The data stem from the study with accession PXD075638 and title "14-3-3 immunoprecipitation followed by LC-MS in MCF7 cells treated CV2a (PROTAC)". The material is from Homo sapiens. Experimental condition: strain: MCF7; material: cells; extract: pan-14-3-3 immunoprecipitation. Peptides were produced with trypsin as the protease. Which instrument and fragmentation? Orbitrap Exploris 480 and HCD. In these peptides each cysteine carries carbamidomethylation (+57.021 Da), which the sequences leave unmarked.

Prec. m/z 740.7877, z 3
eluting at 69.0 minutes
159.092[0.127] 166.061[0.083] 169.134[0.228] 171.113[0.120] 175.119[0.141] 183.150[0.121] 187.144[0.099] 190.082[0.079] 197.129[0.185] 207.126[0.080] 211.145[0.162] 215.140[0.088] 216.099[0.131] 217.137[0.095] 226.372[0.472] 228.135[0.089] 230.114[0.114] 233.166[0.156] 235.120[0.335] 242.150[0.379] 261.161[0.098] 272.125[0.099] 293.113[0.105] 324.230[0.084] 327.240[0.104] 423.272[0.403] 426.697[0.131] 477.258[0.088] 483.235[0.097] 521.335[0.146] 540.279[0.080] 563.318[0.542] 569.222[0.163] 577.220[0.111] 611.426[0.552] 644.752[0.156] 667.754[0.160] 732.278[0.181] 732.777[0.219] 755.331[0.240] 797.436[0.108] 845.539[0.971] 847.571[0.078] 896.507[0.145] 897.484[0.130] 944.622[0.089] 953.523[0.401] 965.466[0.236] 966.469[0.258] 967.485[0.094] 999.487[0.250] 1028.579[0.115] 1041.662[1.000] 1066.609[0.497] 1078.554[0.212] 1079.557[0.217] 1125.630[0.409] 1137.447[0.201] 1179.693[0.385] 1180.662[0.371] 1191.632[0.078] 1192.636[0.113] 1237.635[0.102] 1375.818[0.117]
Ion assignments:
y1	175.119
y5	611.426
y7	845.539
y7^2	423.272
y9	1041.662
y9^2	521.335
b2	261.161
b7	797.436
b8	896.507
b9	953.523
b10	1066.609
b11	1179.693
b13	1375.818
a2	233.166
internal-LLP	324.230
Best hit: FLQHGTLVGLLPVPHPILIR
Estimated probability: 0.99
Alternatives: n/a
Calculated mass: 2219.3307 Da
Precursor error: +4.8 ppm
Explained intensity: 38%
Protein match: Protein HID1 (HID1, Q8IV36)
Protein positions: 726-745
Protein's organism: Homo sapiens
Neutral mass: 2219.341 Da
Residues whose order the peaks leave open: F1-L2, Q3-L7, P12-V13, P14-H15, P16-I19